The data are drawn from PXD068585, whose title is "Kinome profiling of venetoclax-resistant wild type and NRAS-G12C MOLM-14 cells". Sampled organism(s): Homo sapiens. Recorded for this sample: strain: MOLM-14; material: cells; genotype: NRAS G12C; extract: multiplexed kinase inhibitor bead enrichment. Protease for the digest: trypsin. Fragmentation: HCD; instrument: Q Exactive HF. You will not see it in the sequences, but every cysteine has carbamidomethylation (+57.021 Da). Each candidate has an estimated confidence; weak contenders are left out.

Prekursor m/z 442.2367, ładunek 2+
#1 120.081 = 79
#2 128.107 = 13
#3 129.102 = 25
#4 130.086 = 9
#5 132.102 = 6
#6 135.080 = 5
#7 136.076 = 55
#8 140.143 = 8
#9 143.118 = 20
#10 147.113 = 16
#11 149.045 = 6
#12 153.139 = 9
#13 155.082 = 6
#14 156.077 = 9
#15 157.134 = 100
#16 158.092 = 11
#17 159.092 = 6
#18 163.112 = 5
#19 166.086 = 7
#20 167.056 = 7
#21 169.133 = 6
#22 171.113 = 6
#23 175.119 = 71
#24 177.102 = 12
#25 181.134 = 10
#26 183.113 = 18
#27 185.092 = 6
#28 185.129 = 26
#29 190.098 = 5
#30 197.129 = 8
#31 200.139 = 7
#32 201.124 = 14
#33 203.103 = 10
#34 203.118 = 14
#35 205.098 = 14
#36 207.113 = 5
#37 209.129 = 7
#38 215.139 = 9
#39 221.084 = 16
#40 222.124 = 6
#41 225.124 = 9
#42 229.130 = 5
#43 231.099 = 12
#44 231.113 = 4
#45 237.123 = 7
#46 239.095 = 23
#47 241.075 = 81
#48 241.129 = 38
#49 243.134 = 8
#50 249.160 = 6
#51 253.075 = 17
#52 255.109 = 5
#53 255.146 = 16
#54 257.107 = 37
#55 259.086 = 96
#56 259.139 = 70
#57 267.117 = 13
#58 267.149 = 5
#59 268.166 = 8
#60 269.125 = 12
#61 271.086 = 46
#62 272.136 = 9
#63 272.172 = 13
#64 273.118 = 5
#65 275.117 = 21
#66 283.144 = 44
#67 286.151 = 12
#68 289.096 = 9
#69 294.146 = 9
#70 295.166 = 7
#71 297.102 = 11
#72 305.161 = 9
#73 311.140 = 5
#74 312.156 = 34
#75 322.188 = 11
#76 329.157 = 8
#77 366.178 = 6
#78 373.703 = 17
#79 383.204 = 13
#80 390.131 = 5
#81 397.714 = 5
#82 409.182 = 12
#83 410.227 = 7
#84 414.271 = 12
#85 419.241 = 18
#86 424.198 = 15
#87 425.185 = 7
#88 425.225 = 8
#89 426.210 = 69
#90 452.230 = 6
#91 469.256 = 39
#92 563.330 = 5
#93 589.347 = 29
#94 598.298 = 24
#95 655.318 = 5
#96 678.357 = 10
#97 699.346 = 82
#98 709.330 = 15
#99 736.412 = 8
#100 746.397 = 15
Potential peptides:
1) ALTEFFR | 99%
PTMs: none
Calculated monoisotopic mass: 882.4600 Da
Precursor mass error: -1.3 ppm
Explained intensity: 26%
Cleavages seen: 5 of 6
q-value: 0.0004
Protein: Protein ABHD15 (ABHD15, Q6UXT9)
Residues: 414-420
Species: Homo sapiens
Precursor neutral mass: 882.459 Da
Peak assignments:
y1 175.119
y2 322.188
y3 469.256
y4 598.298
y5 699.346
b2 185.129
y1-NH3 158.092
y2-NH3 305.161
y3-NH3 452.230
y6-H2O++ 397.714
b3-H2O 268.166
a2 157.134
Imm-F 120.081